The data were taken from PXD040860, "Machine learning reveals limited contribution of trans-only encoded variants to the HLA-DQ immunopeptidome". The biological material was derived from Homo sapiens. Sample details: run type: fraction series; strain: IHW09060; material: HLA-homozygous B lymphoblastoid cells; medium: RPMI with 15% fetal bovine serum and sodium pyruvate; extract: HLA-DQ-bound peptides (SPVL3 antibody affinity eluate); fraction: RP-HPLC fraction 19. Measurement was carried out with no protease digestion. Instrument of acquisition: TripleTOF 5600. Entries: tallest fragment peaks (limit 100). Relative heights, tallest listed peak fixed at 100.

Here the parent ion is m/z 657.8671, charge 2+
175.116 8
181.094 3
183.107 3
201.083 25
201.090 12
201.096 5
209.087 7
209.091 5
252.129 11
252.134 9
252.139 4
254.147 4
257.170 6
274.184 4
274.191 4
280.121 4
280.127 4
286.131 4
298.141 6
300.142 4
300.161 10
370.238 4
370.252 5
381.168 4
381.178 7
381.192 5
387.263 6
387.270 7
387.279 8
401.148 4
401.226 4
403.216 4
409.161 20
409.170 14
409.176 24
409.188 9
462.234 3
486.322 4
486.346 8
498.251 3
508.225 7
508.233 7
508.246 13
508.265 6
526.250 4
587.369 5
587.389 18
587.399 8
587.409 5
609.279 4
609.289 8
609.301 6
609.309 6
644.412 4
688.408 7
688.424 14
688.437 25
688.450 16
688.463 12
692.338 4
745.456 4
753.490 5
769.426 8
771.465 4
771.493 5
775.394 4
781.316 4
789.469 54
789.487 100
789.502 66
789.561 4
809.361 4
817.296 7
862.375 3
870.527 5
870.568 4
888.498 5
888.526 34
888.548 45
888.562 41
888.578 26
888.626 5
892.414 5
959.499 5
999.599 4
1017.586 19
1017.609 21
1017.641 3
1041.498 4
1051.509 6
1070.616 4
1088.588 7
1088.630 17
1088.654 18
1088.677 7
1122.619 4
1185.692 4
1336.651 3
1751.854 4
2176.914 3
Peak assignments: y1 +R (175.116) | y2 +V (274.184) | y3 +L (387.270) | y4 +V (486.346) | y5 +T (587.389) | y6 +T (688.437) | y7 +T (789.487) | y8 +V (888.548) | y9 +E (1017.586) | y10 +A (1088.630) | y11 +P (1185.692) | b3 +EPA (298.141) | b5 +EV (526.250) | y3-NH3 (370.238) | y7-H2O (771.465) | y8-H2O (870.527) | y9-H2O (999.599) | y10-H2O (1070.616) | b2-H2O (209.091) | b3-H2O (280.127) | b4-H2O (409.170) | b5-H2O (508.246) | b6-H2O (609.289) | b11-H2O (1122.619) | a5 (498.251) | internal VTTT (403.216)
Proposed peptide: EPAEVTTTVLVR 99%
Modified residues: none | Protein: Intercellular adhesion molecule 1 (ICAM1, P05362) | Position in protein: 165-176 | Order not shown by the fragments: none